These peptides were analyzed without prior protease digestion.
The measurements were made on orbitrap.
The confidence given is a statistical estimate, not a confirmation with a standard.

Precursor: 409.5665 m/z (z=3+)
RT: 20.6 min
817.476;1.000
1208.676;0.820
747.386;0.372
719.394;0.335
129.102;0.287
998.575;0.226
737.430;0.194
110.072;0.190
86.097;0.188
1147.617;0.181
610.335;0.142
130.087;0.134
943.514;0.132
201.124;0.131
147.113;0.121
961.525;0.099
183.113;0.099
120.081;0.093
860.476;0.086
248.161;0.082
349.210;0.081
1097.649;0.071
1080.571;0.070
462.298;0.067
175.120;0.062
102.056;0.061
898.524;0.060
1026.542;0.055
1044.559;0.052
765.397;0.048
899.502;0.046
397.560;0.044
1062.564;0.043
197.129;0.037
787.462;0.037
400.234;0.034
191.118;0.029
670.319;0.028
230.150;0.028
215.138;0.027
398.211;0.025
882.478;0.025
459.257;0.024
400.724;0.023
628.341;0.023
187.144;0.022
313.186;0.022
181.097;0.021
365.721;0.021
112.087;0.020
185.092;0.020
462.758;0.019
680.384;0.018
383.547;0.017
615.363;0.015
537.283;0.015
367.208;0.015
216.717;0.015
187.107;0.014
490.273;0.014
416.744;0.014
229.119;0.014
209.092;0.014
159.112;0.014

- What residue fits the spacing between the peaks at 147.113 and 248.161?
  Taking the difference yields 101.048, in agreement with threonine (T), residue mass 101.048.

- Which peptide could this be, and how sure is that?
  {"EVVRSGHLTTK": "99%"}

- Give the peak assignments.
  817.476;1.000 unassigned
1208.676;0.820 unassigned
747.386;0.372 b7-H2O
719.394;0.335 unassigned
129.102;0.287 y1-H2O
998.575;0.226 y9
737.430;0.194 unassigned
110.072;0.190 H immonium
86.097;0.188 L/I immonium
1147.617;0.181 unassigned
610.335;0.142 b6-H2O
130.087;0.134 y1-NH3
943.514;0.132 unassigned
201.124;0.131 a2
147.113;0.121 y1
961.525;0.099 b9-H2O
183.113;0.099 unassigned
120.081;0.093 unassigned
860.476;0.086 b8-H2O
248.161;0.082 y2
349.210;0.081 y3
1097.649;0.071 y10
1080.571;0.070 b10
462.298;0.067 y4
175.120;0.062 unassigned
102.056;0.061 a1
898.524;0.060 unassigned
1026.542;0.055 unassigned
1044.559;0.052 unassigned
765.397;0.048 b7
899.502;0.046 y8
397.560;0.044 unassigned
1062.564;0.043 b10-H2O
197.129;0.037 unassigned
787.462;0.037 unassigned
400.234;0.034 internal VRSG
191.118;0.029 unassigned
670.319;0.028 unassigned
230.150;0.028 y2-H2O
215.138;0.027 unassigned
398.211;0.025 unassigned
882.478;0.025 y8-NH3
459.257;0.024 unassigned
400.724;0.023 unassigned
628.341;0.023 b6
187.144;0.022 unassigned
313.186;0.022 unassigned
181.097;0.021 unassigned
365.721;0.021 unassigned
112.087;0.020 R-NH3 immonium
185.092;0.020 unassigned
462.758;0.019 unassigned
680.384;0.018 unassigned
383.547;0.017 unassigned
615.363;0.015 unassigned
537.283;0.015 unassigned
367.208;0.015 unassigned
216.717;0.015 unassigned
187.107;0.014 unassigned
490.273;0.014 b9(2+)
416.744;0.014 unassigned
229.119;0.014 b2
209.092;0.014 unassigned
159.112;0.014 unassigned

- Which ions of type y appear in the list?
  y1, y2, y3, y4, y8, y9 and y10.

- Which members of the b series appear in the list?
  b2, b6, b7, b9 and b10.

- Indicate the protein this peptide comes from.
  Kinesin-like protein KIF14 (KIF14, Q15058), residues 228 to 238.